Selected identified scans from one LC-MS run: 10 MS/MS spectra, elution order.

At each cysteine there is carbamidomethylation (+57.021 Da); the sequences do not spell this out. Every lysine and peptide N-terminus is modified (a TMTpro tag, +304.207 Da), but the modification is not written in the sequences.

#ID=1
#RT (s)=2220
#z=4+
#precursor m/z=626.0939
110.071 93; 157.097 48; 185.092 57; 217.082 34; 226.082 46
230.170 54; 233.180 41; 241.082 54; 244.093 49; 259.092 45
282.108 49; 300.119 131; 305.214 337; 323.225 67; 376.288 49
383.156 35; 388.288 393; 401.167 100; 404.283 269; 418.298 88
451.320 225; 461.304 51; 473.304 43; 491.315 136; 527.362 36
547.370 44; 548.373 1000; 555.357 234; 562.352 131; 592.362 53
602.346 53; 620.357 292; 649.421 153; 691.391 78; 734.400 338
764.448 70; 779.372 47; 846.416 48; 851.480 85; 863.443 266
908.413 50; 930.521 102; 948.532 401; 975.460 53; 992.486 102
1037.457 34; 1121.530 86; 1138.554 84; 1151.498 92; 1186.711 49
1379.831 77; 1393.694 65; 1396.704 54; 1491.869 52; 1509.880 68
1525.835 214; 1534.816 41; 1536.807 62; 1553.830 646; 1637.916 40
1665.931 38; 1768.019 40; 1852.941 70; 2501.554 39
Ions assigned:
451.32,y1 +K
548.37,y2 +P
649.42,y3 +T
764.45,y4 +D
851.48,y5 +S
948.53,y6 +P
1509.88,y8 +EK
404.28,b1 +V
491.32,b2 +S
620.36,b3 +E
734.40,b4 +N
863.44,b5 +E
992.49,b6 +E
1121.53,b7 +E
1553.83,b8 +K
1852.94,b11 +PSD
930.52,y6-H2O
1491.87,y8-H2O
473.30,b2-H2O
602.35,b3-H2O
846.42,b5-NH3
975.46,b6-NH3
1536.81,b8-NH3
376.29,a1
592.36,a3
1525.84,a8
157.10,int(PS-CO)
185.09,int(PS)
217.08,int(SE)
226.08,int(EN-H2O)
241.08,int(EE-H2O)
244.09,int(EN)
259.09,int(EE)
282.11,int(PSD-H2O)
300.12,int(PSD)
401.17,int(PSDT)
562.35,int(EK)
691.39,int(EEK)
305.21,cleaved tag
What it could be:
1. VSENEEEKPSDTPK (secure)
Neutral mass: 2500.346 Da

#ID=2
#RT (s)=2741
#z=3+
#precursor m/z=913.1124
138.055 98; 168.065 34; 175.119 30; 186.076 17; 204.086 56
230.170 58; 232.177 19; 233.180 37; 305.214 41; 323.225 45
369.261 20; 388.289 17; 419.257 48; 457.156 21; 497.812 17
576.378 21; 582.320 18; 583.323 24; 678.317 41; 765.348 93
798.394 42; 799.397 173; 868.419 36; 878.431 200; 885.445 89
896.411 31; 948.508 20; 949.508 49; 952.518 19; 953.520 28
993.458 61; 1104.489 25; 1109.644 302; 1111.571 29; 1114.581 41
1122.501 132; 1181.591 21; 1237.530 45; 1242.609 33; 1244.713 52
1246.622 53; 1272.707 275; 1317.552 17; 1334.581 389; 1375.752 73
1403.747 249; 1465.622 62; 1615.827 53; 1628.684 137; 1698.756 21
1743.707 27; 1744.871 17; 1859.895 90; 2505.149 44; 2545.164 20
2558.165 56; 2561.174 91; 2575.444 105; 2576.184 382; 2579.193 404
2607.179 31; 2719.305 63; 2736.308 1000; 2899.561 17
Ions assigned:
175.12,y1 +R
678.32,y7
765.35,y8 +S
878.43,y9 +L
993.46,y10 +D
1122.50,y11 +E
1237.53,y12 +D
1334.58,y13 +P
1465.62,y14 +M
1628.68,y15 +Y
1743.71,y16 +D
369.26,b1++ +K
497.81,b3++ +QE
1109.64,b4 +D
1272.71,b5 +Y
1403.75,b6 +M
1615.83,b8 +PD
1744.87,b9 +E
1859.90,b10 +D
1104.49,y11-H2O
1317.55,y13-NH3
1244.71,a5
1375.75,a6
457.16,int(PDED)
305.21,cleaved tag
What it could be:
1. KQEDYMPDEDLSGANSSSR (secure)
Neutral mass: 2736.315 Da

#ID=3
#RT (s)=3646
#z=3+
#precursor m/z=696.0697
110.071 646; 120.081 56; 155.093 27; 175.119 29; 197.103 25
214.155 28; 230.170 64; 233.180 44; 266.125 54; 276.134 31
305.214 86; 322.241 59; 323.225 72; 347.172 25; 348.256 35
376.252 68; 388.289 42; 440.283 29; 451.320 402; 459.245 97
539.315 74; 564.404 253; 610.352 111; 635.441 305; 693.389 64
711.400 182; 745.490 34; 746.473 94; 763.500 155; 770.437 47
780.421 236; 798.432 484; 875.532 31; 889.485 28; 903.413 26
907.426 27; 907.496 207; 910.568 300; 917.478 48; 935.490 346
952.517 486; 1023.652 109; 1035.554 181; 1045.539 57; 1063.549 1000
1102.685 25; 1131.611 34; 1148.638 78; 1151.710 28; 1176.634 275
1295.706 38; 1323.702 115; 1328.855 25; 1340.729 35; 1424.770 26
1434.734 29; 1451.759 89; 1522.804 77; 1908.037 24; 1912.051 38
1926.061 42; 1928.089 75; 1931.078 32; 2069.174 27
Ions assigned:
451.32,y1 +K
564.40,y2 +I
635.44,y3 +A
763.50,y4 +Q
910.57,y5 +F
1023.65,y6 +I
1151.71,y7 +Q
376.25,b1 +A
539.32,b2 +Y
610.35,b3 +A
711.40,b4 +T
798.43,b5 +S
935.49,b6 +H
1063.55,b7 +Q
1176.63,b8 +I
1323.70,b9 +F
1451.76,b10 +Q
1522.80,b11 +A
745.49,y4-H2O
746.47,y4-NH3
693.39,b4-H2O
780.42,b5-H2O
917.48,b6-H2O
459.25,b6-H2O++
1045.54,b7-H2O
1434.73,b10-NH3
348.26,a1
770.44,a5
907.50,a6
1035.55,a7
1148.64,a8
1295.71,a9
266.13,int(HQ)
276.13,int(FQ)
347.17,int(FQA)
110.07,imm(H)
120.08,imm(F)
305.21,cleaved tag
What it could be:
1. AYATSHQIFQAIK (secure)
Neutral mass: 2085.187 Da

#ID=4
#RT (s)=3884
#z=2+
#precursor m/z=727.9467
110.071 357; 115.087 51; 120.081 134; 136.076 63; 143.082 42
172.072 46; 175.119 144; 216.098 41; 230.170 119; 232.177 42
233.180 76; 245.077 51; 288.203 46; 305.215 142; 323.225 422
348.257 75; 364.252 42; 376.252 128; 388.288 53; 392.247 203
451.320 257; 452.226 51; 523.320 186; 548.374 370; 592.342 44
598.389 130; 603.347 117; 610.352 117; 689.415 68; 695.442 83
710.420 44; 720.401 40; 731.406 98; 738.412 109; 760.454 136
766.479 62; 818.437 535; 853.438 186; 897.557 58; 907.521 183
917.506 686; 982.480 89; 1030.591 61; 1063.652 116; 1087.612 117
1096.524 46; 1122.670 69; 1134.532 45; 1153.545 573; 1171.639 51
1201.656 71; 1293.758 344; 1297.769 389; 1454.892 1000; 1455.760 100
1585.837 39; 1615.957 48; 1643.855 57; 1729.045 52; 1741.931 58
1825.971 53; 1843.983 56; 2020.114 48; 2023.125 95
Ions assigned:
451.32,y1 +K
548.37,y2 +P
695.44,y3 +F
766.48,y4 +A
1063.65,y7 +PSL
392.25,b1 +S
689.42,b4 +PSL
760.45,b5 +A
907.52,b6 +F
523.32,y7-H2O++
364.25,a1
1454.89,parent
120.08,imm(F)
305.22,cleaved tag
What it could be:
1. SPSLAFPK (secure)
Neutral mass: 1453.879 Da

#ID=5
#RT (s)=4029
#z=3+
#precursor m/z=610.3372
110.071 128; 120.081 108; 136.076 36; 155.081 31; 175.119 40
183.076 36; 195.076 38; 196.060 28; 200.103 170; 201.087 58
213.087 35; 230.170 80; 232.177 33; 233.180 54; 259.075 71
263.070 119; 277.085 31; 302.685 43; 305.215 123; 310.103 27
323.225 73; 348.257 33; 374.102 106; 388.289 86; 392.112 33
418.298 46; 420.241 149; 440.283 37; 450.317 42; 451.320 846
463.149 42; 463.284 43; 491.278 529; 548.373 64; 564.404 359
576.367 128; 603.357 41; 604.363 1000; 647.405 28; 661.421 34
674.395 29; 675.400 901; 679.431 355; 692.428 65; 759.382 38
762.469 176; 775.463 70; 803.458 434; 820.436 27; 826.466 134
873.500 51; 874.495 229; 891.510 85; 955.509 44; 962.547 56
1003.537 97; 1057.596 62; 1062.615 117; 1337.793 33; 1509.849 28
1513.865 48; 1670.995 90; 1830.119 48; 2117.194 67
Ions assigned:
451.32,y1 +K
564.40,y2 +L
679.43,y3 +D
826.47,y4 +M(ox)
955.51,y5 +E
420.24,b1 +D
491.28,b2 +A
604.36,b3 +I
675.40,b4 +A
803.46,b5 +Q
874.50,b6 +A
1003.54,b7 +E
661.42,y3-H2O
762.47,y4-CH4SO
891.51,y5-CH4SO
962.55,y6-CH4SO
463.28,a2
576.37,a3
647.41,a4
775.46,a5
183.08,int(AE-H2O)
200.10,int(AQ)
201.09,int(AE)
259.08,int(EM(ox)-H2O)
263.07,int(M(ox)D)
277.09,int(EM(ox))
374.10,int(EM(ox)D-H2O)
392.11,int(EM(ox)D)
463.15,int(AEM(ox)D)
305.22,cleaved tag
What it could be:
1. DAIAQAEM(ox)DLK (secure)
Neutral mass: 1827.990 Da

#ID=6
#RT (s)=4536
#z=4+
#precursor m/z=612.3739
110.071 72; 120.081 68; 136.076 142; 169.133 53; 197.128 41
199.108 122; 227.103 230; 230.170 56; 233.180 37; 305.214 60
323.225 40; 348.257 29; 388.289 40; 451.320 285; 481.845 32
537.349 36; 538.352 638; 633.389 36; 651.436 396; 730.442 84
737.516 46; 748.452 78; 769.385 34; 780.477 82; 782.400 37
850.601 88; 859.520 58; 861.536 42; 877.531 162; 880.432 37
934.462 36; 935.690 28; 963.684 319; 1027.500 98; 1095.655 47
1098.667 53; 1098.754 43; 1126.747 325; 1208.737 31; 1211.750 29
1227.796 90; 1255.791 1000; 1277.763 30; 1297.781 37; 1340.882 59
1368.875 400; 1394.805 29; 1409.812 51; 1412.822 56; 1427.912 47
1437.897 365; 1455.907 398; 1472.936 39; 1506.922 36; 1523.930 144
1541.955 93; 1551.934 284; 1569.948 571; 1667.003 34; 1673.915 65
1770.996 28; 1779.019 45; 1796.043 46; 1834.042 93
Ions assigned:
451.32,y1 +K
538.35,y2 +S
651.44,y3 +I
780.48,y4 +E
877.53,y5 +P
737.52,b1 +K
850.60,b2 +L
963.68,b3 +L
1126.75,b4 +Y
1255.79,b5 +E
1368.88,b6 +L
1455.91,b7 +S
1569.95,b8 +N
1667.00,b9 +P
1796.04,b10 +E
859.52,y5-H2O
1437.90,b7-H2O
1551.93,b8-H2O
1779.02,b10-NH3
935.69,a3
1098.75,a4
1227.80,a5
1340.88,a6
1427.91,a7
1541.96,a8
199.11,int(PE-CO)
227.10,int(PE)
136.08,imm(Y)
305.21,cleaved tag
What it could be:
1. KLLYELSNPEISK (secure)
Neutral mass: 2445.466 Da

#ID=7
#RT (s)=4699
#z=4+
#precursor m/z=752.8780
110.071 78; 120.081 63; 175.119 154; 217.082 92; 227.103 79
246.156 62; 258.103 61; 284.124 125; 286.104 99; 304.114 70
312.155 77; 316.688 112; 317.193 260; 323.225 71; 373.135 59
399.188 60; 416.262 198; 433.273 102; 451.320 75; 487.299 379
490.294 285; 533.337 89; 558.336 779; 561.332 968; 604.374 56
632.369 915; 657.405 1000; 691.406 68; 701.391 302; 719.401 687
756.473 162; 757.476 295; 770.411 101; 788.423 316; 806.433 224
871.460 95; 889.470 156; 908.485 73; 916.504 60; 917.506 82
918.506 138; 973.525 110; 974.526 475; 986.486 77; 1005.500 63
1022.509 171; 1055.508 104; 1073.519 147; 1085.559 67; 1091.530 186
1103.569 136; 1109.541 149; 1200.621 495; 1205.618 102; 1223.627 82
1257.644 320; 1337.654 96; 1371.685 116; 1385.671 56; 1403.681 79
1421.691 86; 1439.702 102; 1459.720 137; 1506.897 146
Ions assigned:
175.12,y1 +R
246.16,y2 +A
317.19,y3 +A
416.26,y4 +V
487.30,y5 +A
558.34,y6 +A
657.41,y7 +V
756.47,y8 +V
916.50,y9 +C
973.53,y10 +G
433.27,b2 +GA
490.29,b3 +G
561.33,b4 +A
632.37,b5 +A
719.40,b6 +S
806.43,b7 +S
1022.51,b9 +TD
1109.54,b10 +S
1337.65,b12 +LD
1439.70,y15-H2O
701.39,b6-H2O
788.42,b7-H2O
889.47,b8-H2O
1091.53,b10-H2O
533.34,a4
604.37,a5
691.41,a6
217.08,int(TD)
227.10,int(PE)
284.12,int(GPE)
286.10,int(STD-H2O)
304.11,int(STD)
What it could be:
1. GAGAASSTDSLDTLSNGPEGCVVAAVAAR (secure)
Neutral mass: 3007.483 Da

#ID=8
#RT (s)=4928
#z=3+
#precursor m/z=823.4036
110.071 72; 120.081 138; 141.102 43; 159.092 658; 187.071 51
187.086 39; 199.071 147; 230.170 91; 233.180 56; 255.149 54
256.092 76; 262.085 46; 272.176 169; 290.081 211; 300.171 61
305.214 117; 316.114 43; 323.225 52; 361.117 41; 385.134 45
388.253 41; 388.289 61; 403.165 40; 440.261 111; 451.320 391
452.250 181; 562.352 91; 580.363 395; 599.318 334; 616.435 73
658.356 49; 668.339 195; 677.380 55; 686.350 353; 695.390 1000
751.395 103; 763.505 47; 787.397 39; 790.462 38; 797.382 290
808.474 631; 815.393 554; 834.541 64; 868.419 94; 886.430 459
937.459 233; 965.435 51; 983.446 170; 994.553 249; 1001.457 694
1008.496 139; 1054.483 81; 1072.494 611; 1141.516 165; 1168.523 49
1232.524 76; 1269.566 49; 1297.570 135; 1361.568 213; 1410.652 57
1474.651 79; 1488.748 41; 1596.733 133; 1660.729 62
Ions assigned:
451.32,y1 +K
580.36,y2 +E
695.39,y3 +D
808.47,y4 +I
994.55,y5 +W
452.25,b1 +M(ox)
599.32,b2 +F
686.35,b3 +S
815.39,b4 +E
886.43,b5 +A
1001.46,b6 +D
1072.49,b7 +A
1232.52,b8 +C
1361.57,b9 +E
1474.65,b10 +L
1660.73,b11 +W
562.35,y2-H2O
677.38,y3-H2O
790.46,y4-H2O
668.34,b3-H2O
751.40,b4-CH4SO
797.38,b4-H2O
868.42,b5-H2O
937.46,b6-CH4SO
983.45,b6-H2O
1008.50,b7-CH4SO
1054.48,b7-H2O
1168.52,b8-CH4SO
1297.57,b9-CH4SO
1410.65,b10-CH4SO
1596.73,b11-CH4SO
658.36,a3
787.40,a4
187.07,int(AD)
262.09,int(CE-CO)
272.18,int(LW-CO)
290.08,int(CE)
300.17,int(LW)
316.11,int(EAD)
361.12,int(ACE)
403.17,int(CEL)
120.08,imm(F)
159.09,imm(W)
305.21,cleaved tag
What it could be:
1. M(ox)FSEADACELWIDEK (secure)
Neutral mass: 2467.189 Da

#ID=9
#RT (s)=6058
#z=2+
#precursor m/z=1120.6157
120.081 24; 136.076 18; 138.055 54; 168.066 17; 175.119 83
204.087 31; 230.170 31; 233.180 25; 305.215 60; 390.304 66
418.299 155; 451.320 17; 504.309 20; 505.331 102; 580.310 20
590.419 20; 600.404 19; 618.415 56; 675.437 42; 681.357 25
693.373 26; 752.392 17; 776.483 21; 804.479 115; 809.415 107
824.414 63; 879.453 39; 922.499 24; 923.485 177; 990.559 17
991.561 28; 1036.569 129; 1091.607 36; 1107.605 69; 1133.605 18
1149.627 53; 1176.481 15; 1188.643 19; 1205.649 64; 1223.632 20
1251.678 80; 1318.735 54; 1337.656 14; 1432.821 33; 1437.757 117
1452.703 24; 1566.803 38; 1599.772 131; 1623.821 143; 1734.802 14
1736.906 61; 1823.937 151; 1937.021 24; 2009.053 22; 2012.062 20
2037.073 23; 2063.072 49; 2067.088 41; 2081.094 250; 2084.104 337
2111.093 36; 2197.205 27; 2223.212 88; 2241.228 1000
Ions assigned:
175.12,y1 +R
580.31,y4 +YIE
681.36,y5 +T
752.39,y6 +A
809.42,y7 +G
922.50,y8 +I
1149.63,y10 +NL
418.30,b1 +L
505.33,b2 +S
618.42,b3 +L
675.44,b4 +G
804.48,b5 +E
990.56,b6 +W
1091.61,b7 +T
1205.65,b8 +N
1318.74,b9 +L
600.40,b3-H2O
390.30,a1
590.42,a3
776.48,a5
136.08,imm(Y)
305.22,cleaved tag
What it could be:
1. LSLGEWTNLIGATYIER (secure)
Neutral mass: 2239.217 Da

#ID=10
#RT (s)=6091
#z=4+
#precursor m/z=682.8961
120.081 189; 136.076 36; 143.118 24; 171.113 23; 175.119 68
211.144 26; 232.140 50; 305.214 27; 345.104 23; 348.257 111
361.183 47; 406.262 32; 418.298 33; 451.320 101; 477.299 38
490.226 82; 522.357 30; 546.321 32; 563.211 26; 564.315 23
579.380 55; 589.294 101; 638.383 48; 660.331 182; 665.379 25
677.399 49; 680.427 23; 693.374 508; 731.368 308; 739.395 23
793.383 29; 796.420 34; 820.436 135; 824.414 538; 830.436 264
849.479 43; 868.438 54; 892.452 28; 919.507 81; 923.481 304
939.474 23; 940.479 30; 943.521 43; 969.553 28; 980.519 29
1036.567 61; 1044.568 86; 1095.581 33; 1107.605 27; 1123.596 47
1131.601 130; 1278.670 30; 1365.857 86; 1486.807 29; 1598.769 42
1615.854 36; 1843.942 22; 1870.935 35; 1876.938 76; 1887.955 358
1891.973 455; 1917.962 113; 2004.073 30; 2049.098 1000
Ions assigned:
451.32,y1 +K
522.36,y2 +A
579.38,y3 +G
680.43,y4 +T
969.55,y7 +TST
418.30,b1 +L
820.44,b5
919.51,b6 +V
1123.60,b8 +FG
638.38,y10-NH3++
120.08,imm(F)
305.21,cleaved tag
What it could be:
1. LTGEDVFGITVPLITSTTGAK (probable)
Neutral mass: 2727.555 Da

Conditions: The sample under study is from Rattus norvegicus. The proteins had been digested by trypsin. The experiment used Q Exactive HF as its mass spectrometer.